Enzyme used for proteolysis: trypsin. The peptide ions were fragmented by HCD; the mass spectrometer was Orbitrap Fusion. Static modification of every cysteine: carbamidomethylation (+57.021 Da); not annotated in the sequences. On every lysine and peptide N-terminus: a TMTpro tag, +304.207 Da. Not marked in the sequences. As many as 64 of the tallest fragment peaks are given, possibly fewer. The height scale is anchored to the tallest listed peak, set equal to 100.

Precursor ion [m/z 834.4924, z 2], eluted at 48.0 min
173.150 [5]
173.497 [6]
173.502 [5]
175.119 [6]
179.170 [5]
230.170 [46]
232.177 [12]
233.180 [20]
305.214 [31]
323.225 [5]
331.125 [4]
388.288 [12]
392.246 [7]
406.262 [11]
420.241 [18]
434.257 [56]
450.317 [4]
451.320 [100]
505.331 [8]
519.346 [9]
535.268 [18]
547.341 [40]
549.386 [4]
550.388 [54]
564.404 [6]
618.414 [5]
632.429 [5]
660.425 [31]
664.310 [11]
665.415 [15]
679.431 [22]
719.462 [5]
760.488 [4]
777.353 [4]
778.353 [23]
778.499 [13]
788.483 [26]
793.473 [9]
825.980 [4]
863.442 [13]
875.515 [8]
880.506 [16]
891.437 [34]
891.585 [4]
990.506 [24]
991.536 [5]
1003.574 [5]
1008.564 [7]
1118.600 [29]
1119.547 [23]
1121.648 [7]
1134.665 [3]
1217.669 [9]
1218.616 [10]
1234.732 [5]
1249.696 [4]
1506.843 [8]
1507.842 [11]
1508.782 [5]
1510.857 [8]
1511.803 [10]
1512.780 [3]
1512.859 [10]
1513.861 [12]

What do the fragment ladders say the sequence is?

In neutral form, the 2+ precursor at m/z 834.4924 has a mass of 1666.970 Da.

Starting from water plus a proton (19.018), the y series reads from the C-terminus:
y1 451.320: +432.302 = K(+304.21)
y2 550.388: +99.068 = V
y3 665.415: +115.027 = D
y4 793.473: +128.058 = Q
y5 880.506: +87.033 = S
y6 1008.564: +128.058 = Q
y7 1121.648: +113.084 = L/I
y8 1234.732: +113.084 = L/I
Subtract the last y ion from the whole peptide (MH+): 433.25 = E with the terminal +304.21

From the N-terminus, the b series, with one proton (1.007) as its origin:
b1 434.257: +433.250 = E with the terminal +304.21
b2 547.341: +113.084 = L/I
b3 660.425: +113.084 = L/I
b4 788.483: +128.058 = Q
b5 875.515: +87.032 = S
b6 1003.574: +128.059 = Q
b7 1118.600: +115.026 = D
b8 1217.669: +99.069 = V
From: last b ion; to: whole peptide (MH+ - H2O); difference: 432.30 = K(+304.21)

Peptide: ELLQSQDVK | calculated mass: 1666.975 Da. Note that the steps do not separate L from I.

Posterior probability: 99%
Peak assignments: 451.320 is y1, 434.257 is b1, 550.388 is y2, 547.341 is b2, 305.214 is intact tag, 660.425 is b3, 1118.600 is b7, 788.483 is b4, 880.506 is y5, 665.415 is y3, 406.262 is a1, 793.473 is y4, 519.346 is a2, 1217.669 is b8, 875.515 is b5, 1008.564 is y6, 1121.648 is y7, 632.429 is a3, 991.536 is y6-17, 1003.574 is b6, 1234.732 is y8, 825.980 is precursor-17(2+), 760.488 is a4, 331.125 is internal SQD